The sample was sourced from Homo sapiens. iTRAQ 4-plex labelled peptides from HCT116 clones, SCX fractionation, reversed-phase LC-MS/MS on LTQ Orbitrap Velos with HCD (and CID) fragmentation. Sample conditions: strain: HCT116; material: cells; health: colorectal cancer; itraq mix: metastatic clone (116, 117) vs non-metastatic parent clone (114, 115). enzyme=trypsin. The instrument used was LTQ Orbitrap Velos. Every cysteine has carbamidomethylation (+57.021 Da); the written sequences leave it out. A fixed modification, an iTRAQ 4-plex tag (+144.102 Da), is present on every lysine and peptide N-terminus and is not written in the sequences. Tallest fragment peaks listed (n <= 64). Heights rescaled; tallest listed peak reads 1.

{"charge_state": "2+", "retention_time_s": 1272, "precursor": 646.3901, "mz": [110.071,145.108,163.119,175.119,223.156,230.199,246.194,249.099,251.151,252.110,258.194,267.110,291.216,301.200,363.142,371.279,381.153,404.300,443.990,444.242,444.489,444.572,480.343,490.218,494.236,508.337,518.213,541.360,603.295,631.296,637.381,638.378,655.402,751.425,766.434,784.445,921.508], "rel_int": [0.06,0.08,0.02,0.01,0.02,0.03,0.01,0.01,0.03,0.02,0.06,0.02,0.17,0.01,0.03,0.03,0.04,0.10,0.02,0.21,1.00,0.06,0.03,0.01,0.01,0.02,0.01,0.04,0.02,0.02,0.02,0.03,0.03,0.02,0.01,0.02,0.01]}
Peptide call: LLHENHLK (0.99)
Modified residues: only the fixed ones
Calculated monoisotopic mass: 1290.7652 Da
Backbone bonds with an ion: 7 of 7
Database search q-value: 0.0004
Source protein: Anoctamin-6 (ANO6, Q4KMQ2)
Residues: 877-884
Interpreted peaks: {"y1": 291.216, "y2": 404.300, "y3": 541.360, "y4": 655.402, "y5": 784.445, "y6": 921.508, "b1": 258.194, "b2": 371.279, "b3": 508.337, "b4": 637.381, "b5": 751.425, "y4-NH3": 638.378, "y5-H2O": 766.434, "a1": 230.199, "a3": 480.343, "int HEN-H2O": 363.142, "int HEN": 381.153, "int LHEN": 494.236, "int HENH": 518.213, "H immonium": 110.071, "whole tag": 145.108}